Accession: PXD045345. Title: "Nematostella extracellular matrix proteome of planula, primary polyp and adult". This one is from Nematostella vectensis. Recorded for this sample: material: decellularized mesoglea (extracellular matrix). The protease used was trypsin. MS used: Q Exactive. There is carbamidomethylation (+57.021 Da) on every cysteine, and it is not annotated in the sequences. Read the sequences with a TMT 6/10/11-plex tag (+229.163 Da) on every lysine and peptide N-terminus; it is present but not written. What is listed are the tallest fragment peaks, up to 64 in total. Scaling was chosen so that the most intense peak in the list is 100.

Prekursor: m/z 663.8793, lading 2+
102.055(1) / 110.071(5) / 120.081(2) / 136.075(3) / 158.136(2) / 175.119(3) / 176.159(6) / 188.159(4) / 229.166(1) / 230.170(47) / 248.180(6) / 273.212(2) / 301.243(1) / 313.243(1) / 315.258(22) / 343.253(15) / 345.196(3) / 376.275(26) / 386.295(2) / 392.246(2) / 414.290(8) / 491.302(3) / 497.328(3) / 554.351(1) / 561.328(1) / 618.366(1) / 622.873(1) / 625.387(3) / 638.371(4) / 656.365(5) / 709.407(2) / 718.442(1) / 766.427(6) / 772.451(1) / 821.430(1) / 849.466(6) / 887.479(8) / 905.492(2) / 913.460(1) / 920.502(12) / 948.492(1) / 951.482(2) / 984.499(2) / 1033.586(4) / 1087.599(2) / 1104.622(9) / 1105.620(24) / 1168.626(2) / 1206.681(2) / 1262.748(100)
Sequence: IAM[Oxidation]GAFDK
Reliability: almost certain, 99%
PTMs: oxidation on M3
Molecular formula: C54[13C]8H101N11[15N]2O16S
Monoisotopic mass: 1325.7419 Da
Precursor mass error: +1.6 ppm
Matched intensity: 47%
Bonds covered: 7 of 7
Taxon: Nematostella vectensis
Precursor neutral mass: 1325.744 Da
Stretches of unproven order: none
Assigned peaks:
ion	m/z
intact tag	230.170
y1	376.275
a1	315.258
b1	343.253
y7-CH4SO	920.502
b7-CH4SO	887.479
b2	414.290
y5	766.427
y6-CH4SO	849.466
y3	638.371
b5-CH4SO	625.387
y2	491.302
b3-CH4SO	497.328
y4	709.407
a2	386.295
imm. F	120.081
y7	984.499
b7	951.482
b4-CH4SO	554.351
b6-CH4SO	772.451
y6	913.460
b3	561.328